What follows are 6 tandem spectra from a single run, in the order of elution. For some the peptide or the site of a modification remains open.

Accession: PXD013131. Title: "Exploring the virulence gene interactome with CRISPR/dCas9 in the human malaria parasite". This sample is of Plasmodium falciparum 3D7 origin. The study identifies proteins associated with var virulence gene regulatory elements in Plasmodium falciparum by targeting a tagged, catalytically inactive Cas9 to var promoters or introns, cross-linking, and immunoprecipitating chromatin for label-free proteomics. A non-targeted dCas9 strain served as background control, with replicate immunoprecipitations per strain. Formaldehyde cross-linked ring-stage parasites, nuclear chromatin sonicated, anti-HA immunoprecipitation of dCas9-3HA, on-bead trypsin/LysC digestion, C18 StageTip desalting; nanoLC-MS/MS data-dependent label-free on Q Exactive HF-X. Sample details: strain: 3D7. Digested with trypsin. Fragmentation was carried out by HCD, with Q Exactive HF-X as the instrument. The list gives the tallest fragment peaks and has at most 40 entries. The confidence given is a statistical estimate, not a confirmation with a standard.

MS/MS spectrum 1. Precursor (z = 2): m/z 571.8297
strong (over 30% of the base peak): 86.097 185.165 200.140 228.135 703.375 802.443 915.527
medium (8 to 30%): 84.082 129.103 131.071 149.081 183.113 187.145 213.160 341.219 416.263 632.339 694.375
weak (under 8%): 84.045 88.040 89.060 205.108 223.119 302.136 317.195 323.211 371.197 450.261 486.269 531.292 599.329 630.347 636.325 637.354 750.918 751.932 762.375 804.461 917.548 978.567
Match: NILVATDVAAR
Certainty: 99%
Theoretical neutral mass: 1141.6455 Da; Precursor error: -0.6 ppm; Explained intensity: 74%; Bonds covered: 7 of 10; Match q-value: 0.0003; Species: Plasmodium falciparum
Peak assignments:
200.140: a2
86.097: L/I immonium
228.135: b2
185.165: internal LV-CO
915.527: y9
703.375: y7
802.443: y8
341.219: b3
213.160: internal LV
416.263: y4
632.339: y6
531.292: y5
88.040: D immonium
323.211: b3-H2O
317.195: y3

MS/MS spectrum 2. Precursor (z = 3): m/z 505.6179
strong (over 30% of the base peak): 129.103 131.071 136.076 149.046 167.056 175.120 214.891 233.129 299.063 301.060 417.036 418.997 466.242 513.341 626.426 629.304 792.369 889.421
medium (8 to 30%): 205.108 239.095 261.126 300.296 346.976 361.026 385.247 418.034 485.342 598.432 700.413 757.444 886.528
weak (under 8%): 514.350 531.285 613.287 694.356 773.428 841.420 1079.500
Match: KITAVIPYYGYAR
Certainty: 99%
Theoretical neutral mass: 1513.8293 Da; Precursor error: +1.7 ppm; Explained intensity: 49%; Bonds covered: 6 of 12; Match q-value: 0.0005; Species: Plasmodium falciparum
Peak assignments:
629.304: y5
136.076: Y immonium
889.421: y7
513.341: b5
466.242: y4
792.369: y6
626.426: b6
233.129: internal PY-CO
175.120: y1
261.126: internal PY
598.432: a6
385.247: internal ITAV
485.342: a5

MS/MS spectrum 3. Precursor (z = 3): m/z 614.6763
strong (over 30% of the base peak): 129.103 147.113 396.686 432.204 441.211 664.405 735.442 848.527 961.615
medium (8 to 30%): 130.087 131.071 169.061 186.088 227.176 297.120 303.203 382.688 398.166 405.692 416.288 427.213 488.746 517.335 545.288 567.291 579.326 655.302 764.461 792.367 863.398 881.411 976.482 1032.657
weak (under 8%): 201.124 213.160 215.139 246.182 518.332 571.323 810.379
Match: EGQTKEHALLAFTLGVK
Certainty: 99%
Theoretical neutral mass: 1841.0047 Da; Precursor error: +1.3 ppm; Explained intensity: 86%; Bonds covered: 10 of 16; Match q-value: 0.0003; Species: Plasmodium falciparum
Peak assignments:
735.442: y7
848.527: y8
396.686: b7-H2O^2+
129.103: y1-H2O
664.405: y6
961.615: y9
432.204: b8-H2O^2+
147.113: y1
441.211: b8^2+
303.203: y3
297.120: b3-H2O
130.087: y1-NH3
517.335: y5
169.061: b2-H2O
186.088: internal GQ
405.692: b7^2+
488.746: b9-H2O^2+
416.288: y4
863.398: b8-H2O
1032.657: y10
655.302: b6-H2O
881.411: b8
792.367: b7-H2O
398.166: b4-H2O
976.482: b9-H2O
545.288: b10-H2O^2+
227.176: internal LL
215.139: internal TL
246.182: y2
810.379: b7

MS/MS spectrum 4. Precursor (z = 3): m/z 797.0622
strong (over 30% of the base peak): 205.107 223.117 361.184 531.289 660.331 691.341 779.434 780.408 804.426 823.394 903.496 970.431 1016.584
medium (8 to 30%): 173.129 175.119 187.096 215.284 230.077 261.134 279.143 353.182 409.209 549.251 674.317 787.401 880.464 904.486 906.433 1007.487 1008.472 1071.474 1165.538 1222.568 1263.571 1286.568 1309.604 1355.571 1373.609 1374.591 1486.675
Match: KDLYGNIVLSGGTTM(ox)YEGIGER
Certainty: 99%
Theoretical neutral mass: 2388.1631 Da; Precursor error: +0.7 ppm; Explained intensity: 65%; Bonds covered: 12 of 21; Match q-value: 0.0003; Species: Plasmodium falciparum
Peak assignments:
823.394: y7
804.426: b7
903.496: b8
531.289: y5
660.331: y6
361.184: y3
970.431: y8
691.341: b6
1016.584: b9
906.433: y8-CH4SO
175.119: y1
1071.474: y9
1373.609: y13
1007.487: y9-CH4SO
1309.604: y13-CH4SO
674.317: b6-NH3
1286.568: y12
1008.472: y19-NH3^2+
1222.568: y12-CH4SO
787.401: b7-NH3
1486.675: y14

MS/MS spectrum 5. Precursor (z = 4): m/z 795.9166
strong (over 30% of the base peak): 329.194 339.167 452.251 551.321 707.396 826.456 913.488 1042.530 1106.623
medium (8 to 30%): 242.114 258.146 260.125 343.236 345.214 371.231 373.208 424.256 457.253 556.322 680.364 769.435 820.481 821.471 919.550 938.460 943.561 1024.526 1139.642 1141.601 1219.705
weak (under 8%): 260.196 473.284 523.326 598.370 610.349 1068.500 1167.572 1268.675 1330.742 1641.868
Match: TTGIVLDSGDGVSHTVPIYEGYVLPHAINR
Certainty: 90%
Theoretical neutral mass: 3179.6251 Da; Precursor error: +3.8 ppm; Explained intensity: 19%; Bonds covered: 10 of 29; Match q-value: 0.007; Species: Plasmodium falciparum
Peak assignments:
707.396: y6
242.114: b3-H2O
820.481: y7
345.214: a4
919.550: y8
260.125: b3
1139.642: y10
373.208: b4
610.349: y5
1268.675: y11
473.284: y4
1641.868: y14
Likely co-fragmented peptide: ISGLIYEEIRGVLK/2 at m/z 795.47, with b3 258.146, y2 260.196, b4 371.231, y8 943.561, y9 1106.623, y10 1219.705, b12 1330.742

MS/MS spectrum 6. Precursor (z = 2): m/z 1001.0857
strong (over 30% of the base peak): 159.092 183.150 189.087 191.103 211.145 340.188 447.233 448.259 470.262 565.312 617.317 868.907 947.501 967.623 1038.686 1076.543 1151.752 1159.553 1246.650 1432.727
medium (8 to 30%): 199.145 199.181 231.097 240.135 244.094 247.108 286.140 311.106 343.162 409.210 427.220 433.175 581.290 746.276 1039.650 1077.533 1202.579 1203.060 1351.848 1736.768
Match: VVSYNSSLLAPIAVDVILK
Certainty: 60%
Peak assignments:
967.623: y9
1151.752: y11
199.145: b2
1351.848: y13